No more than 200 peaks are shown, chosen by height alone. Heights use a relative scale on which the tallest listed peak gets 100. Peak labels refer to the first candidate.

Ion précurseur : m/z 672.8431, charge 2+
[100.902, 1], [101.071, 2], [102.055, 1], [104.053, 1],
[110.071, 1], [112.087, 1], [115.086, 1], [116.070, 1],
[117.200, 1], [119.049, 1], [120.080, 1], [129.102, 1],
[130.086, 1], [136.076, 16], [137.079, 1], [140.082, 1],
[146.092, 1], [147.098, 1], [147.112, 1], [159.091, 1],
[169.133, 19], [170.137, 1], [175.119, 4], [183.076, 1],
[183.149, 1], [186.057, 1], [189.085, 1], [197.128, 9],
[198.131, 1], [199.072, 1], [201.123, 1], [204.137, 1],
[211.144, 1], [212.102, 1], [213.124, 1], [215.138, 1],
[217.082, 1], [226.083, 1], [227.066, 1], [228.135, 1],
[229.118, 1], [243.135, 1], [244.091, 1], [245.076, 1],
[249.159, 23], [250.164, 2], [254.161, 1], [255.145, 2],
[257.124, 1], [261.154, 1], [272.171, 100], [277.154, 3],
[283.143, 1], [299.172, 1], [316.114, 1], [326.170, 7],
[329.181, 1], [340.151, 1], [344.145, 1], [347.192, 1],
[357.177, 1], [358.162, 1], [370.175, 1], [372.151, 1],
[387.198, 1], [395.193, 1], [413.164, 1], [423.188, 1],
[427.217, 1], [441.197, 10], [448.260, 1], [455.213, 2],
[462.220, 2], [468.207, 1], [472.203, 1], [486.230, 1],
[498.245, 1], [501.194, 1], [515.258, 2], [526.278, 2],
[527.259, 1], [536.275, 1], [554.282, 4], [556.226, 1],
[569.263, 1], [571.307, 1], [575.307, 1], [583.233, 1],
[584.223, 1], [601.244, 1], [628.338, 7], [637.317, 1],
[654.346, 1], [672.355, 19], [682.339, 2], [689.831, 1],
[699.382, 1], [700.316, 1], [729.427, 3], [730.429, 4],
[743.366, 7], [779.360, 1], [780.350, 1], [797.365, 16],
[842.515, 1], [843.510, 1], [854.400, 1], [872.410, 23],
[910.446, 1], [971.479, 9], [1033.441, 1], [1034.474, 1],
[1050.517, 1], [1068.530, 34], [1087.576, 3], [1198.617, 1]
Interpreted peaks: 175.12 y1 +R, 272.17 y2 +P, 387.20 y3 +D, 515.26 y4 +Q, 628.34 y5 +L, 743.37 y6 +D, 872.41 y7 +E, 971.48 y8 +V, 1068.53 y9 +P, 277.15 b2 +YI, 254.16 y2-H2O, 255.15 y2-NH3, 370.18 y3-NH3, 854.40 y7-H2O, 1050.52 y9-H2O, 249.16 a2, 169.13 internal-PV-CO, 183.15 internal-IP-CO, 197.13 internal-PV, 201.12 internal-VE-CO, 211.14 internal-IP, 217.08 internal-ED-CO, 227.07 internal-ED-H2O, 229.12 internal-VE, 244.09 internal-QD, 245.08 internal-ED, 326.17 internal-PVE, 340.15 internal-EDL-H2O, 344.15 internal-VED, 357.18 internal-DLQ, 358.16 internal-EDL, 441.20 internal-PVED, 472.20 internal-DLQD, 554.28 internal-PVEDL, 682.34 internal-PVEDLQ, 101.07 Imm-Q, 102.06 Imm-E, 112.09 Imm-R-NH3, 136.08 Imm-Y, 137.08 Imm-Y M+1, 170.14 internal-PV-CO M+1, 198.13 internal-PV M+1, 250.16 a2 M+1
Top candidate: YIPVEDLQDPR
Certainty: 99%
Modified residues: none
Monoisotopic mass: 1343.6721 Da
Error: -0.4 ppm
Explained intensity: 79%
Bond coverage: 9 of 10
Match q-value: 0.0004
Observed mass: 1343.672 Da
Order not fixed by the main ion series: Y1-I2

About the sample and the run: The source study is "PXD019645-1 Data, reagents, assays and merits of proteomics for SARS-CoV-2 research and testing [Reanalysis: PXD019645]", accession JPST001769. Digestion: trypsin. The instrument in this experiment was Orbitrap Fusion Lumos.